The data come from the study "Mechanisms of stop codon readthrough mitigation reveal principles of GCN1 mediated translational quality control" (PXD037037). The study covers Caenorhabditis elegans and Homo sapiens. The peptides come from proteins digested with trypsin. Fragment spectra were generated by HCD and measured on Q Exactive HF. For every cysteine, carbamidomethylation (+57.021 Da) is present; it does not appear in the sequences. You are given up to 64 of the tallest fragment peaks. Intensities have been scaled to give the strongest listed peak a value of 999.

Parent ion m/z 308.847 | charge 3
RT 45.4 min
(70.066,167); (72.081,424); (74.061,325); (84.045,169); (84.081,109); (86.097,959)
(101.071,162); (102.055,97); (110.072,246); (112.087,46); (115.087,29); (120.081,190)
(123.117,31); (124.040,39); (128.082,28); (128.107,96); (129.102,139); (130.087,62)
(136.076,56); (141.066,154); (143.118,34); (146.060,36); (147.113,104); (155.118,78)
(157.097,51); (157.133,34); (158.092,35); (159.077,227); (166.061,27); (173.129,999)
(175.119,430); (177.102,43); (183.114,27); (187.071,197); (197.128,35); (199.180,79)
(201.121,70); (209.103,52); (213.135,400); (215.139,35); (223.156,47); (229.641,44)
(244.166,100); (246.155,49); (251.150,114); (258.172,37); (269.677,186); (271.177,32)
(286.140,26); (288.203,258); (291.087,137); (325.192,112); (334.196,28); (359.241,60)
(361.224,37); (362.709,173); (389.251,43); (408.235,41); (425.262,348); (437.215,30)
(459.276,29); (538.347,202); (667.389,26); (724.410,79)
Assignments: 84.045 (imm(E-H2O)), 86.097 (imm(L/I)), 102.055 (imm(E)), 110.072 (imm(H)), 112.087 (imm(R-NH3)), 158.092 (y1-NH3), 173.129 (a2), 175.119 (y1), 183.114 (b2-H2O), 201.121 (b2), 213.135 (y3(2+)), 223.156 (int(HL-CO)), 251.150 (int(HL)), 271.177 (y2-NH3), 288.203 (y2), 325.192 (y5-H2O(2+)), 334.196 (y5(2+)), 362.709 (y6(2+)), 408.235 (y3-NH3), 425.262 (y3), 437.215 (int(GLEH)), 667.389 (y5), 724.410 (y6)
Plausible peptides:
1) SLGLEHLR (likely)
2) SLGELHLR (unlikely)
The peaks leave doubt about the order of one residue pair.
Observed mass: 923.519 Da